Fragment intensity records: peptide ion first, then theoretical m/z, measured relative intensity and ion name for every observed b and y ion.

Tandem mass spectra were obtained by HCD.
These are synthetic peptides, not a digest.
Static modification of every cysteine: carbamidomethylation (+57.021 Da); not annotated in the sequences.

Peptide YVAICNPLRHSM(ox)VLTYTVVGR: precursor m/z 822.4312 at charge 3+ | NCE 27
175.119 | 10 [y1+]
263.139 | 63 [b2+]
331.209 | 4 [y3+]
334.176 | 63 [b3+]
430.277 | 3 [y4+]
447.260 | 6 [b4+]
531.325 | 12 [y5+]
607.291 | 3 [b5+]
612.819 | 9 [b10++]
656.335 | 21 [b11++]
689.861 | 11 [y12++]
694.388 | 19 [y6+]
721.334 | 7 [b6+]
729.853 | 25 [b12++]
767.912 | 8 [y13++]
779.387 | 25 [b13++]
795.436 | 48 [y7+]
835.929 | 18 [b14++]
872.980 | 44 [y15++]
886.453 | 15 [b15++]
908.520 | 31 [y8+]
930.001 | 40 [y16++]
1007.588 | 15 [y9+]
1010.017 | 91 [y17++]
1018.508 | 3 [b17++]
1066.559 | 35 [y18++]
1087.572 | 10 [b9+]
1102.077 | 100 [y19++]
1151.612 | 4 [y20++]
1154.624 | 7 [y10+]
1224.631 | 9 [b10+]
1241.656 | 4 [y11+]

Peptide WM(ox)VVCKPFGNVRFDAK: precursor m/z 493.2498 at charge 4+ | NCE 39
147.113 | 81 [y1+]
167.092 | 2 [y3++]
218.150 | 100 [y2+]
333.177 | 4 [y3+]
334.122 | 38 [b2+]
384.205 | 5 [y10+++]
433.190 | 18 [b3+]
453.743 | 11 [y8++]
480.245 | 10 [y4+]
480.247 | 10 [y12+++]
513.270 | 5 [y13+++]
527.277 | 30 [y9++]
575.804 | 87 [y10++]
636.346 | 9 [y5+]
639.851 | 17 [y11++]
719.867 | 9 [y12++]
735.415 | 6 [y6+]
769.401 | 7 [y13++]
849.458 | 9 [y7+]
906.479 | 59 [y8+]
1053.548 | 50 [y9+]
1150.600 | 71 [y10+]
1278.695 | 3 [y11+]

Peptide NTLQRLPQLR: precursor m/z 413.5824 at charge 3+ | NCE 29
175.119 | 10 [y1+]
216.098 | 8 [b2+]
257.161 | 7 [y4++]
288.203 | 4 [y2+]
329.182 | 1 [b3+]
391.753 | 15 [y6++]
416.262 | 6 [y3+]
455.783 | 78 [y7++]
512.325 | 100 [y8++]
513.314 | 37 [y4+]
562.849 | 26 [y9++]
613.342 | 1 [b5+]
626.398 | 7 [y5+]

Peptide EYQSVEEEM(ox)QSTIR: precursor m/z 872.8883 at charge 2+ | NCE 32
175.119 | 19 [y1+]
288.203 | 10 [y2+]
293.113 | 10 [b2+]
389.251 | 15 [y3+]
421.172 | 18 [b3+]
476.283 | 21 [y4+]
508.204 | 10 [b4+]
604.341 | 17 [y5+]
607.272 | 3 [b5+]
726.835 | 1 [y12++]
736.315 | 1 [b6+]
751.377 | 21 [y6+]
880.419 | 33 [y7+]
1009.462 | 47 [y8+]
1138.505 | 100 [y9+]
1237.573 | 27 [y10+]
1324.605 | 44 [y11+]
1452.663 | 4 [y12+]

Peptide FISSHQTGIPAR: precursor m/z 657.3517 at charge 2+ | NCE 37
175.119 | 46 [y1+]
246.156 | 2 [y2+]
261.160 | 23 [b2+]
343.209 | 57 [y3+]
348.192 | 4 [b3+]
440.243 | 26 [y8++]
456.293 | 4 [y4+]
483.759 | 14 [y9++]
513.314 | 38 [y5+]
527.275 | 17 [y10++]
572.283 | 3 [b5+]
583.817 | 3 [y11++]
614.362 | 85 [y6+]
700.341 | 4 [b6+]
742.421 | 91 [y7+]
858.410 | 8 [b8+]
879.480 | 36 [y8+]
966.512 | 24 [y9+]
971.495 | 3 [b9+]
1053.544 | 100 [y10+]

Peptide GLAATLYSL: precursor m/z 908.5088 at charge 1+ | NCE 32
171.113 | 24 [b2+]
219.134 | 27 [y2+]
242.150 | 100 [b3+]
313.187 | 39 [b4+]
382.197 | 37 [y3+]
414.235 | 91 [b5+]
527.319 | 39 [b6+]
690.382 | 10 [b7+]